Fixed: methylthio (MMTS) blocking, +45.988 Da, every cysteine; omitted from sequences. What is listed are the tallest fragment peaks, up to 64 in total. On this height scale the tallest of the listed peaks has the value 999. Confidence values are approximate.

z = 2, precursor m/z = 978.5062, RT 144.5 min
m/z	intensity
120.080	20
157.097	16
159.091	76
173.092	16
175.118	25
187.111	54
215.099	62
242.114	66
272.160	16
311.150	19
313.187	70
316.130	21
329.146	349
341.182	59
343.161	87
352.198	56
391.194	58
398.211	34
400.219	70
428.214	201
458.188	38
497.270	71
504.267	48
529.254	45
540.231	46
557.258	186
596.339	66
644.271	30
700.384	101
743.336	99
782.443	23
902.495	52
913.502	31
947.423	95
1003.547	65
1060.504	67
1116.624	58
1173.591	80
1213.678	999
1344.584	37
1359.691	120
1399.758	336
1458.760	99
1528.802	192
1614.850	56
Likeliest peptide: DVNVEWPLTDAVIISER
Conf.: near certain
Modified residues: none
Formula: C87H138N22O29
Error: -1.1 ppm
Explained intensity: 71%
Cleavages seen: 9 of 16
Protein: Thymidine diphospho-4-keto-rhamnose 3,5-epimerase (HPBE_LOCUS13355, A0A3P8AJ48)
Protein positions: 162-178
Taxon: Heligmosomoides polygyrus
Measured neutral mass: 1954.998 Da
Peaks accounted for: 175.118 -> y1, 391.194 -> y3, 902.495 -> y8, 1003.547 -> y9, 1116.624 -> y10, 1213.678 -> y11, 1399.758 -> y12, 700.384 -> y12²⁺, 1528.802 -> y13, 329.146 -> b3, 428.214 -> b4, 557.258 -> b5, 743.336 -> b6, 540.231 -> b5-NH3, 187.111 -> a2, 400.219 -> a4, 313.187 -> internal VNV, 316.130 -> internal EW, 343.161 -> internal NVE, 159.091 -> immonium W

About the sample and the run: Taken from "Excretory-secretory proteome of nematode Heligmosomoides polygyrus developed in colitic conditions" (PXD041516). Organism(s): Heligmosomoides polygyrus bakeri. Sample details: material: excretory-secretory products; time: L4 stage (6 days post infection). Enzyme: trypsin. Mass spectrometer used: LTQ Orbitrap Elite.